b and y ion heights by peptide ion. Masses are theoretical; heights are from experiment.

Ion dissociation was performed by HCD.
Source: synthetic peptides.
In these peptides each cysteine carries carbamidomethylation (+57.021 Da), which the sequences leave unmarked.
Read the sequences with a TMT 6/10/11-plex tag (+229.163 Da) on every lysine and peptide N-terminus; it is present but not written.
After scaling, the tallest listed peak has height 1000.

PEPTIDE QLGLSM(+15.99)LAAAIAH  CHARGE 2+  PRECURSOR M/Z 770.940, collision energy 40
mz=156.077 int=1000 <y_1>, mz=227.114 int=460 <y_2>, mz=340.198 int=60 <y_3>, mz=358.229 int=220 <b_1>,
mz=411.235 int=40 <y_4>, mz=471.313 int=130 <b_2>, mz=482.272 int=20 <y_5>, mz=528.334 int=220 <b_3>,
mz=641.418 int=310 <b_4>, mz=728.450 int=230 <b_5>, mz=875.486 int=280 <b_6>, mz=988.570 int=50 <b_7>,
mz=1059.607 int=50 <b_8>, mz=1130.644 int=40 <b_9>, mz=1201.681 int=30 <b_10>

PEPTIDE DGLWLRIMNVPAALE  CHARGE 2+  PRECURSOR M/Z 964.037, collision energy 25
mz=148.060 int=20 <y_1>, mz=261.145 int=40 <y_2>, mz=332.182 int=20 <y_3>, mz=345.197 int=230 <b_1>,
mz=500.271 int=570 <y_5>, mz=515.303 int=60 <b_3>, mz=607.849 int=20 <b_8 2+>, mz=664.871 int=50 <b_9 2+>,
mz=701.382 int=50 <b_4>, mz=714.405 int=360 <b_10 2+>, mz=762.932 int=80 <b_11 2+>, mz=763.432 int=20 <y_13 2+>,
mz=798.450 int=210 <b_12 2+>, mz=814.466 int=30 <b_5>, mz=833.969 int=740 <b_13 2+>, mz=890.511 int=1000 <b_14 2+>,
mz=1083.651 int=30 <b_7>, mz=1113.609 int=30 <y_10>, mz=1214.692 int=30 <b_8>, mz=1226.693 int=20 <y_11>,
mz=1328.735 int=30 <b_9>, mz=1427.803 int=130 <b_10>, mz=1582.877 int=40 <y_14>

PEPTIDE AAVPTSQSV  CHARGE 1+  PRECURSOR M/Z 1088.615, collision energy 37
mz=301.207 int=260 <b_1>, mz=372.244 int=1000 <b_2>, mz=471.313 int=490 <b_3>, mz=618.309 int=50 <y_6>,
mz=669.413 int=20 <b_5>, mz=756.445 int=10 <b_6>

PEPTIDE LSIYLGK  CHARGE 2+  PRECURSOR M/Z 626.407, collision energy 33
mz=343.254 int=1000 <b_1>, mz=376.276 int=200 <y_1>, mz=430.286 int=820 <b_2>, mz=433.297 int=930 <y_2>,
mz=543.370 int=760 <b_3>, mz=546.381 int=610 <y_3>, mz=706.434 int=580 <b_4>, mz=709.445 int=950 <y_4>,
mz=819.518 int=370 <b_5>, mz=822.529 int=300 <y_5>, mz=876.539 int=90 <b_6>, mz=909.561 int=830 <y_6>

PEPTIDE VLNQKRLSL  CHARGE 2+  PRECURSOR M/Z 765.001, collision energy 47
mz=329.239 int=1000 <b_1>, mz=442.323 int=430 <b_2>, mz=488.319 int=100 <y_4>, mz=544.343 int=50 <y_7 2+>,
mz=556.366 int=380 <b_3>, mz=599.395 int=60 <b_6 2+>, mz=684.424 int=290 <b_4>, mz=845.577 int=50 <y_5>,
mz=1087.678 int=160 <y_7>, mz=1200.763 int=130 <y_8>

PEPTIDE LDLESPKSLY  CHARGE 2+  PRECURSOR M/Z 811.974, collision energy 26
mz=343.254 int=200 <b_1>, mz=458.281 int=630 <b_2>, mz=571.365 int=140 <b_3>, mz=621.379 int=250 <b_7 2+>,
mz=664.895 int=260 <b_8 2+>, mz=700.408 int=410 <b_4>, mz=721.437 int=1000 <b_9 2+>, mz=787.440 int=330 <b_5>,
mz=836.508 int=390 <y_5>, mz=923.540 int=440 <y_6>, mz=1052.583 int=210 <y_7>, mz=1165.667 int=600 <y_8>,
mz=1280.694 int=300 <y_9>

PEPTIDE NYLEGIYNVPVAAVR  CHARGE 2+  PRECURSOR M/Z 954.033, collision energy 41
mz=175.119 int=580 <y_1>, mz=274.187 int=70 <y_2>, mz=344.213 int=1000 <b_1>, mz=345.224 int=120 <y_3>,
mz=416.262 int=110 <y_4>, mz=507.276 int=680 <b_2>, mz=515.330 int=30 <y_5>, mz=612.383 int=370 <y_6>,
mz=620.361 int=370 <b_3>, mz=711.451 int=110 <y_7>, mz=749.403 int=340 <b_4>, mz=806.425 int=620 <b_5>,
mz=825.494 int=90 <y_8>, mz=919.509 int=390 <b_6>, mz=988.557 int=140 <y_9>, mz=1082.572 int=120 <b_7>,
mz=1101.641 int=40 <y_10>, mz=1158.663 int=260 <y_11>, mz=1196.615 int=170 <b_8>, mz=1287.706 int=130 <y_12>,
mz=1295.683 int=40 <b_9>, mz=1400.790 int=80 <y_13>, mz=1563.853 int=40 <y_14>, mz=1732.947 int=20 <b_14>